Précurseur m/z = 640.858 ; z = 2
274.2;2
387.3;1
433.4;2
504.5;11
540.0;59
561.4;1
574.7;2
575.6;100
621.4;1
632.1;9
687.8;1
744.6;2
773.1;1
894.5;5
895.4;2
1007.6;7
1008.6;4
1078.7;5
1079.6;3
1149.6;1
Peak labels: {"274.2": "y3 +AAL", "387.3": "y4 +I", "621.4": "b3 +[TMT6plex]-IDY", "894.5": "b5 +SW", "1007.6": "b6 +I", "1078.7": "b7 +A", "1149.6": "b8 +A", "632.1": "parent-H2O^2", "895.4": "b5 13C", "1008.6": "b6 13C", "1079.6": "b7 13C"}
Plausible peptides:
* [TMT6plex]-IDYSWIAAL - 0.90
Modifications: a TMT 6/10/11-plex tag on the N-terminus; Calculated monoisotopic mass: 1279.7015 Da; Intensity explained: 19%; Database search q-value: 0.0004; Source protein: WD repeat-containing protein 75 (WDR75, Q8IWA0); Protein's organism: Homo sapiens

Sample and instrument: Sample origin: Homo sapiens. Cleavage enzyme: trypsin. Spectra were recorded on Orbitrap Fusion using CID fragmentation. Expect fragment mass errors of up to 0.5 m/z.